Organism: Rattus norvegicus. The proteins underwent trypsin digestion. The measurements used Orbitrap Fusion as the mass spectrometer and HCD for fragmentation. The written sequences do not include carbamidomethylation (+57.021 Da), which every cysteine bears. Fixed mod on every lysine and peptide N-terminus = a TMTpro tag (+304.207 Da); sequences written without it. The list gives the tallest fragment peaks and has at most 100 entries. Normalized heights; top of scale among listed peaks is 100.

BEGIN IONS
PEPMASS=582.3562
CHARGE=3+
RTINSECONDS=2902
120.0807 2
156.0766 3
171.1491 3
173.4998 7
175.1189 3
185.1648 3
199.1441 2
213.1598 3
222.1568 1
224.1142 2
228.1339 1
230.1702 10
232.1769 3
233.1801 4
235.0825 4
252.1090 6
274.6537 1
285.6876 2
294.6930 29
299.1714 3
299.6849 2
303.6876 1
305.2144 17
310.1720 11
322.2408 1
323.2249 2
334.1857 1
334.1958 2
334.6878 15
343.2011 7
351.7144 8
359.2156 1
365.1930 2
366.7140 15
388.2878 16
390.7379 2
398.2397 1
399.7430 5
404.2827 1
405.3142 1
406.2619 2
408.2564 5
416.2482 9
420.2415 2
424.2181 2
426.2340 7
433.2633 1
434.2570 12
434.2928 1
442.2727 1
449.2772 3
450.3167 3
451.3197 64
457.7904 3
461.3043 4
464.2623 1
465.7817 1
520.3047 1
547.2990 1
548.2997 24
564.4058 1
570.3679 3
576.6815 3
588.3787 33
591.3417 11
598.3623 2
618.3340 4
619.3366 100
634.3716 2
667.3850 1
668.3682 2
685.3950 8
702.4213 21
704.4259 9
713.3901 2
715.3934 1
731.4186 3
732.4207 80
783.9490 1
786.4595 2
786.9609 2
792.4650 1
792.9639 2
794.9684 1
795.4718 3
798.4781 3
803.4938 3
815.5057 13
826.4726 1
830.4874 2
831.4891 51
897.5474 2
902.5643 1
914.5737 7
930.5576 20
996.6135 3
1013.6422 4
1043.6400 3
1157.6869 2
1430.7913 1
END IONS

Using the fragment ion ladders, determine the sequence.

A precursor at m/z 582.3562 with charge 3+ means a neutral mass of 1744.047 Da.

Here is the y series, read from the C-terminus and starting from water plus a proton (19.018):
y1 451.3197: +432.3019 = K(+304.21)
y2 588.3787: +137.0590 = H
y3 702.4213: +114.0426 = N
y4 815.5057: +113.0844 = L/I
y5 914.5737: +99.0680 = V
y6 1013.6422: +99.0685 = V
Delta (MH+ - last y): 731.41 = unidentified residues

b fragments, read from the N-terminus, starting with one proton (1.007):
b1 434.2570: +433.2497 = E with the terminal +304.21
b2 548.2997: +114.0427 = N
b3 619.3366: +71.0369 = A
b4 732.4207: +113.0841 = L/I
b5 831.4891: +99.0684 = V
b6 930.5576: +99.0685 = V
b7 1043.6400: +113.0824 = L/I
b8 1157.6869: +114.0469 = N
Subtract the last b ion from the whole peptide (MH+, less water): 569.36 = tentatively H + K(+304.21), order unknown

The spectrum is assigned to ENAIVVLNHK, calculated mass 1744.049 Da. Note that the steps do not separate L from I.

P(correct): 0.99
Fragment matches:
y1 451.3197
y2 588.3787
y2 2+ 294.6930
y3 702.4213
y3 2+ 351.7144
y4 815.5057
y4 2+ 408.2564
y5 914.5737
y5 2+ 457.7904
y6 1013.6422
b1 434.2570
b2 548.2997
b3 619.3366
b4 732.4207
b5 831.4891
b6 930.5576
b7 1043.6400
b8 1157.6869
y1-NH3 434.2928
y2-H2O 570.3679
y3-NH3 685.3950
y3-NH3 2+ 343.2011
y4-NH3 798.4781
y4-NH3 2+ 399.7430
y5-NH3 897.5474
y5-NH3 2+ 449.2772
y6-NH3 996.6135
b4-NH3 715.3934
a1 406.2619
a2 520.3047
a3 591.3417
a4 704.4259
a5 803.4938
a6 902.5643
parent-NH3 3+ 576.6815
int VV-CO 171.1491
int IV-CO 185.1648
int VV 199.1441
int IV 213.1598
int NH-CO 224.1142
int LN 228.1339
int NH 252.1090
int NAI 299.1714
int LNH 365.1930
int NAIV 398.2397
int VLNH 464.2623
whole tag 305.2144